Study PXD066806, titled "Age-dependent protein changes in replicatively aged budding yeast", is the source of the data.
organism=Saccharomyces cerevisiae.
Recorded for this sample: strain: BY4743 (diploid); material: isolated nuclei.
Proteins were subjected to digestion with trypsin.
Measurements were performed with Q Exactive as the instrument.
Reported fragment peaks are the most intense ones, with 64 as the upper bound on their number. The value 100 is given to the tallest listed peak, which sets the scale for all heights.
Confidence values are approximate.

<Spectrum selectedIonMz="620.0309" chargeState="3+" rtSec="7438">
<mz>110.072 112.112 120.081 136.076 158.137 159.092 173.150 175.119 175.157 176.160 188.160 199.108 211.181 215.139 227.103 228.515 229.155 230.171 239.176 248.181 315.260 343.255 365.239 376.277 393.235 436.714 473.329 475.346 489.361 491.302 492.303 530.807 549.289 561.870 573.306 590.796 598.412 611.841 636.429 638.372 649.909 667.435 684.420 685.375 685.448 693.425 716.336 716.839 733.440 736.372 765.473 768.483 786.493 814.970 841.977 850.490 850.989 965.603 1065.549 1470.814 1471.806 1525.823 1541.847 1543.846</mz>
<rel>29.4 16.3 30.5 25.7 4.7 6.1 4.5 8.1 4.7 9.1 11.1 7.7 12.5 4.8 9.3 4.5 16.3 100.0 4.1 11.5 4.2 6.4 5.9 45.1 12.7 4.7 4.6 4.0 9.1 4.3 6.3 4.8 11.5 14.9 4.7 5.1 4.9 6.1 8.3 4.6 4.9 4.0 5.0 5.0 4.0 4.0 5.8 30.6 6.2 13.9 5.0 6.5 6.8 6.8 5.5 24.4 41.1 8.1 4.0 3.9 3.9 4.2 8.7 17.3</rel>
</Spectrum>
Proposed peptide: [+229.1629]-YVEDK[+229.1629]EFLK[+229.1629] (prob. 99%)
Modifications: a TMT 6/10/11-plex tag on the N-terminus, a TMT 6/10/11-plex tag on K5 and a TMT 6/10/11-plex tag on K9
Formula: C79[13C]12H143N14[15N]3O23
Precursor mass error: -7.9 ppm
Intensity explained: 41%
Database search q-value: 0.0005
Protein: Glycogen phosphorylase (GPH1, P06738)
Location: 580-588
Species: Saccharomyces cerevisiae
Order taken from the database: E3-D4
Peak identities:
mz,ion
376.277,y1
489.361,y2
636.429,y3
765.473,y4
561.870,y5^2+
733.440,y8^2+
393.235,b1
492.303,b2
736.372,b4
611.841,b6^2+
685.375,b7^2+
365.239,a1
120.081,imm. F
136.076,imm. Y
230.171,cleaved tag